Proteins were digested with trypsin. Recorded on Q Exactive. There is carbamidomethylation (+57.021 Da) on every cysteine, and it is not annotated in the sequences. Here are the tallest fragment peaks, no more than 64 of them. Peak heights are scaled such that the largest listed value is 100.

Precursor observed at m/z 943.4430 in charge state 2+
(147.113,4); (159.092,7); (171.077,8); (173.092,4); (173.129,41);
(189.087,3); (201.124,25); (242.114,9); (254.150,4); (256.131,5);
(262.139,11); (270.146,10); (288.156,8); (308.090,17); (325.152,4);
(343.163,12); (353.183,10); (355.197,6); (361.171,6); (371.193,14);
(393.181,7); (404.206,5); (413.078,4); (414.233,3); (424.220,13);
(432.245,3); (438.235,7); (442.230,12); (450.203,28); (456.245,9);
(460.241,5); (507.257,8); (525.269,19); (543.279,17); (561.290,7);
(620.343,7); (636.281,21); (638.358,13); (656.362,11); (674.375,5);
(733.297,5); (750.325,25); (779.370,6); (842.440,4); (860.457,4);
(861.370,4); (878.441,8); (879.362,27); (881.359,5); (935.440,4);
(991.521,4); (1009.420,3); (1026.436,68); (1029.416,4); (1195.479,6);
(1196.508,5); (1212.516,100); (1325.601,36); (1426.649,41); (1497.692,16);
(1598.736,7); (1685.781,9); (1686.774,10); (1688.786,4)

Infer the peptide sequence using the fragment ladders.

The precursor's neutral mass is 1884.871 Da, given m/z 943.4430 and charge 2+.

From the C-terminus, the y series, with water plus one proton (19.018) as its origin:
y1 147.113: +128.095 = K
y2 262.139: +115.026 = D
y3 393.181: +131.042 = M
y4 450.203: +57.022 = G
y5 636.281: +186.078 = W
y6 750.325: +114.044 = N
y7 879.362: +129.037 = E
y8 1026.436: +147.074 = F
y9 1212.516: +186.080 = W
y10 1325.601: +113.085 = L/I
y11 1426.649: +101.048 = T
y12 1497.692: +71.043 = A
y13 1598.736: +101.044 = T
y14 1685.781: +87.045 = S
Interval from the last y ion to the full peptide (MH+): 200.10 = tentatively A + E, or L/I + S, or T + V, order unknown

b series, reading in from the N-terminus, initial value a proton (1.007):
b2 201.124: +200.117 = tentatively L/I + S, or T + V, order unknown
b3 288.156: +87.032 = S
b5 460.241: +172.085 = tentatively A + T, order unknown
b6 561.290: +101.049 = T
b7 674.375: +113.085 = L/I
b8 860.457: +186.082 = W

Partial sequence: <200.117>STATLWFENWGMDK. Read L as L or I.

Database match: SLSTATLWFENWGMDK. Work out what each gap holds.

SL accounts for the 200.117 gap (calc. 200.116).
The peptide's calculated mass is 1884.872 Da.

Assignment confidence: high
Annotated peaks:
- 147.113: y1
- 159.092: Imm-W
- 171.077: internal ST-H2O
- 173.092: internal TA
- 173.129: a2
- 189.087: internal ST
- 201.124: b2
- 262.139: y2
- 270.146: b3-H2O
- 288.156: b3
- 361.171: internal STAT
- 371.193: b4-H2O
- 393.181: y3
- 432.245: a5
- 442.230: b5-H2O
- 450.203: y4
- 460.241: b5
- 543.279: b6-H2O
- 561.290: b6
- 636.281: y5
- 656.362: b7-H2O
- 674.375: b7
- 733.297: y6-NH3
- 750.325: y6
- 842.440: b8-H2O
- 860.457: b8
- 879.362: y7
- 1009.420: y8-NH3
- 1026.436: y8
- 1212.516: y9
- 1325.601: y10
- 1426.649: y11
- 1497.692: y12
- 1598.736: y13
- 1685.781: y14
- 1686.774: y14 iso1